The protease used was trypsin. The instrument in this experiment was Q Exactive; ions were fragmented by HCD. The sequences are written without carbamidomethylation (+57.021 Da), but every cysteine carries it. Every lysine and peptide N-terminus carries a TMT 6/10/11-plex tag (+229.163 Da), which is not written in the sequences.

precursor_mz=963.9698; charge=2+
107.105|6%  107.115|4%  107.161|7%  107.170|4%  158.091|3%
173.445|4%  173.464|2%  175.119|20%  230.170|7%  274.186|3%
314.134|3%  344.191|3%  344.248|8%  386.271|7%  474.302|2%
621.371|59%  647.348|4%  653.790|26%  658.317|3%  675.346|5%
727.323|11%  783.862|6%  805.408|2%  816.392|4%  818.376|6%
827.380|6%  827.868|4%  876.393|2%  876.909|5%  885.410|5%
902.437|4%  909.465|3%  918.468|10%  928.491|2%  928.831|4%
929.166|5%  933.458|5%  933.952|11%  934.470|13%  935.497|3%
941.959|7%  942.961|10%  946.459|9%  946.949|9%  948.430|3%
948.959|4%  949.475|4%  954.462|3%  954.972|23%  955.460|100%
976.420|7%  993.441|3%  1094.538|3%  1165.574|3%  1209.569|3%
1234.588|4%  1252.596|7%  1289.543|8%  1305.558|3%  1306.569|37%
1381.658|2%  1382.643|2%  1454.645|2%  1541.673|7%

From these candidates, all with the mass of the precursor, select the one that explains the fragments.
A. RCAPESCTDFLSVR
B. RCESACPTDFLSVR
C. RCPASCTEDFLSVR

RCESACPTDFLSVR, listed as B. The number of matched b and y ions is 13 for A, 17 for B and 13 for C.

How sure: 0.99
Peaks accounted for:
m/z 955.46: prec-NH3++
m/z 621.37: y5
m/z 1306.57: b9
m/z 653.79: b9++
m/z 954.97: prec-H2O++
m/z 175.12: y1
m/z 727.32: b10++
m/z 1289.54: b9-NH3
m/z 386.27: b1
m/z 1252.60: y11
m/z 976.42: b6-NH3
m/z 230.17: cleaved tag
m/z 1541.67: y13
m/z 818.38: b12-H2O++
m/z 827.38: b12++
m/z 783.86: b11++
m/z 876.91: b13++
m/z 675.35: b3
m/z 1234.59: y11-H2O
m/z 816.39: b5-NH3
m/z 647.35: a3
m/z 1094.54: y9
m/z 344.19: y3-NH3
m/z 993.44: b6
m/z 314.13: int. PTD
m/z 274.19: y2
m/z 658.32: b3-NH3
m/z 158.09: y1-NH3
m/z 1165.57: y10
m/z 474.30: y4